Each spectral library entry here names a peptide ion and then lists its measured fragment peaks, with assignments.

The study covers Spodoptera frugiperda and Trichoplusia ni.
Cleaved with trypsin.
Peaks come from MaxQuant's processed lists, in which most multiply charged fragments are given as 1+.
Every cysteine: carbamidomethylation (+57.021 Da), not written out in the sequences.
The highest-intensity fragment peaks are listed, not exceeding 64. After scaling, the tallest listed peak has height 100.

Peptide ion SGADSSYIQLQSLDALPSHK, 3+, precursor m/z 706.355
[110.072, 18] H immonium
[117.066, 14] a2
[120.081, 27]
[129.066, 7] GA internal
[129.102, 16] y1-H2O
[130.086, 9] y1-NH3
[131.118, 5]
[136.076, 100] Y immonium
[145.061, 45] b2
[147.113, 18] y1
[171.077, 15]
[173.129, 9] SL-CO internal
[175.119, 9]
[185.165, 6]
[187.072, 7] AD internal
[198.087, 6] b3-H2O
[201.123, 9] SL internal
[216.098, 20] b3
[225.124, 5]
[226.118, 9] y4-NH3++
[242.150, 19] IQ internal
[244.093, 7] GAD internal
[249.160, 6]
[251.103, 9] SY internal
[260.197, 9]
[266.162, 8] y2-H2O
[274.103, 25] ADS internal
[284.173, 13] y2
[299.139, 51]
[311.176, 6]
[320.124, 9]
[322.151, 5] PSH internal
[327.134, 11]
[331.124, 15] b4
[359.193, 7]
[372.224, 22]
[375.101, 7]
[387.186, 9] SLDA internal
[405.214, 5] YIQ internal
[435.153, 6]
[450.246, 11] y4-H2O
[468.257, 78] y4
[488.285, 9]
[520.290, 6]
[581.339, 9] y5
[603.311, 7]
[650.241, 6] b7-H2O
[652.379, 14] y6
[668.247, 6] b7
[718.336, 9]
[766.362, 6]
[767.405, 21] y7
[880.494, 8] y8
[909.394, 6] b9
[926.568, 7]
[937.410, 7]
[966.479, 7]
[967.520, 21] y9
[1078.555, 11] y10-NH3
[1084.477, 18]
[1095.581, 8] y10
[1208.665, 10] y11
[1301.670, 6]
[1410.751, 17]
Est. probability: 0.99

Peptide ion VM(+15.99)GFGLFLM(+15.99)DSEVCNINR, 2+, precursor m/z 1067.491
[120.081, 33] F immonium
[143.118, 17]
[166.086, 100]
[171.113, 15]
[175.119, 39] y1
[183.113, 23] b2-CH4SO
[199.181, 21]
[205.065, 18]
[215.139, 15]
[227.175, 31]
[230.084, 20]
[240.134, 13] b3-CH4SO
[243.133, 13]
[247.111, 44] b2
[262.119, 22] GFG internal
[285.158, 14]
[289.162, 35] y2
[296.197, 17]
[298.139, 18]
[304.133, 48] b3
[310.213, 31]
[314.098, 16] DSE-H2O internal
[318.182, 17] FGL internal
[332.108, 14] DSE internal
[352.132, 19] M(+15.99)GF internal
[356.221, 14]
[358.162, 26]
[397.245, 23]
[399.187, 34]
[423.206, 27]
[427.182, 28]
[445.191, 21]
[458.239, 14]
[471.247, 22]
[494.247, 25]
[510.217, 20]
[513.274, 14]
[516.290, 21] y4
[522.245, 15]
[528.230, 20]
[557.307, 19] b6-CH4SO
[559.280, 16]
[593.311, 17]
[624.305, 15]
[641.312, 14]
[642.319, 22]
[676.316, 51] y5
[737.392, 20]
[755.402, 27]
[775.386, 42] y6
[904.431, 20] y7
[933.562, 31]
[991.462, 88] y8
[1106.490, 61] y9
[1143.702, 24]
[1189.527, 78] y10-CH4SO
[1253.524, 32] y10
[1302.611, 87] y11-CH4SO
[1326.766, 23]
[1366.610, 23] y11
[1449.679, 90] y12-CH4SO
[1513.682, 22] y12
[1619.787, 46] y14-CH4SO
[1823.870, 15] y16-CH4SO
Est. probability: 0.99

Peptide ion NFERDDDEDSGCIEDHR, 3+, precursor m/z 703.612
[110.072, 6] H immonium
[120.081, 8] F immonium
[129.102, 14]
[133.043, 13] C(cam) immonium
[147.113, 10]
[175.119, 19] y1
[185.071, 10]
[200.139, 11]
[201.124, 6]
[215.139, 4]
[228.134, 13]
[229.118, 21]
[230.149, 8]
[234.124, 14] a2
[244.093, 7]
[246.126, 5]
[248.160, 40]
[262.118, 3] b2
[294.170, 3] y2-H2O
[311.171, 6]
[312.178, 61] y2
[329.182, 10]
[343.161, 100]
[357.176, 5]
[361.244, 21]
[385.171, 6]
[410.240, 3]
[411.225, 4]
[415.185, 3] y6++
[415.691, 5]
[423.185, 4]
[427.206, 5] y3
[428.251, 28]
[440.214, 4]
[444.203, 3]
[456.245, 26]
[458.266, 8]
[475.288, 51]
[494.237, 5]
[512.271, 5]
[522.259, 5]
[529.299, 4]
[539.284, 9]
[540.272, 6]
[556.248, 16] y4
[557.298, 17]
[604.333, 11]
[615.299, 3]
[631.231, 3]
[646.317, 9]
[668.364, 4]
[669.332, 18] y5
[685.385, 24]
[777.312, 5] b6
[829.366, 12] y6
[831.380, 7]
[875.308, 7] b7-NH3
[886.382, 11] y7
[892.343, 14] b7
[973.417, 10] y8
[1021.379, 8] b8
[1119.374, 3]
[1136.410, 12] b9
[1280.472, 6] b11
Est. probability: 0.99

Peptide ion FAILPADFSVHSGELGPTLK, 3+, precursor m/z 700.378
[110.072, 14] H immonium
[120.081, 71] F immonium
[129.102, 11] y1-H2O
[130.087, 8] y1-NH3
[141.102, 11] PA-CO internal
[147.113, 15] y1
[157.134, 6] AI-CO internal
[159.092, 4]
[169.097, 10] PA internal
[171.113, 6] LG internal
[171.149, 10]
[173.092, 9]
[183.149, 4] LP-CO internal
[185.129, 10] AI internal
[191.118, 43] a2
[199.144, 6]
[199.181, 13] IL-CO internal
[211.144, 4] LP internal
[219.113, 100] b2
[227.176, 5] IL internal
[238.118, 5] GPT-H2O internal
[256.129, 4] GPT internal
[260.197, 10] y2
[284.124, 44] PAD internal
[286.176, 6]
[287.175, 20]
[298.212, 4] AIL internal
[332.197, 50] b3
[357.213, 6]
[403.199, 10]
[431.193, 12] PADF internal
[452.214, 6]
[458.298, 10] y4
[486.293, 6]
[500.215, 10]
[515.320, 15] y5
[518.225, 8] PADFS internal
[599.282, 10]
[628.403, 10] y6
[726.359, 4]
[743.884, 4] y14++
[746.404, 7]
[754.353, 10]
[814.470, 14] y8
[844.468, 6]
[859.493, 6]
[901.500, 29] y9
[930.530, 8]
[1020.548, 9] y10-H2O
[1027.448, 11]
[1038.559, 45] y10
[1114.648, 5]
[1137.626, 10] y11
[1140.530, 8]
[1197.553, 7]
[1224.658, 13] y12
[1371.729, 14] y13
[1377.645, 9]
[1395.644, 4]
[1487.786, 5]
[1557.786, 14] y15
[1636.832, 10] y16-H2O
[1654.843, 54] y16
[1768.932, 4]
Est. probability: 0.99